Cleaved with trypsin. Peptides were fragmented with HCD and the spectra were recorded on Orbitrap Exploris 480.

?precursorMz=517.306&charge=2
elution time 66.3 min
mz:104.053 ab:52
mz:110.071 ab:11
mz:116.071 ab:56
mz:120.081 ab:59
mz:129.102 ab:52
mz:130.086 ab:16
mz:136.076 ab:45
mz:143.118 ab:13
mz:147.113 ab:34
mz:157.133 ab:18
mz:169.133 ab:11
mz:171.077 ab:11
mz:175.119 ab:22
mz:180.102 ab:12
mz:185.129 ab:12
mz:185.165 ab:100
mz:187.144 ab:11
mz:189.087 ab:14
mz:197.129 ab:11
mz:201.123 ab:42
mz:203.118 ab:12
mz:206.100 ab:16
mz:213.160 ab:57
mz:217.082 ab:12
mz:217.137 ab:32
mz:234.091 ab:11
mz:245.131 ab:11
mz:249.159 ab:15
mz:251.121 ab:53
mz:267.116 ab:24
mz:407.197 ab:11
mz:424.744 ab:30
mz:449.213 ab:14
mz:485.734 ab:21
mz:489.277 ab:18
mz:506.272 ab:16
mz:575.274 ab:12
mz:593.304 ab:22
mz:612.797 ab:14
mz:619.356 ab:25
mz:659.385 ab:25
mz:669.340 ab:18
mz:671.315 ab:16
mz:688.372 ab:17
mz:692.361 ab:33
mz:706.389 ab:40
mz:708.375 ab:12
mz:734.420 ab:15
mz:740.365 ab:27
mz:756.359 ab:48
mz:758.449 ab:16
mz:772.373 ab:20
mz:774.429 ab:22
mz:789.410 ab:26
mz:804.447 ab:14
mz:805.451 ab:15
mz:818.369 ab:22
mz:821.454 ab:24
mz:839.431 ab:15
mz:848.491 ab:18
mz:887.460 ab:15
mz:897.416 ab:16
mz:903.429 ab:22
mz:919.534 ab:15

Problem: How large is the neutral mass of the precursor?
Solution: The expression (m/z − 1.00728) × 2 evaluates to 1032.597 Da.

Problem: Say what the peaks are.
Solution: y1 +P (116.071), y7 (734.420), y8 +S (821.454), b2 +VL (213.160), b8 (805.451), y6-H2O (619.356), a2 (185.165), internal PGTHI (506.272), imm H (110.071)

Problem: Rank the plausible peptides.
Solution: VLSPGTHILP
Estimated confidence: 0.99

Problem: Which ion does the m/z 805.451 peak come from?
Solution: The peak at m/z 805.451 belongs to b8, i.e. the first 8 residues (VLSPGTHI), charge 1+.

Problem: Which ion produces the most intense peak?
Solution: mz=185.165; ion=a2; description=the first 2 residues (VL), charge 1+, minus CO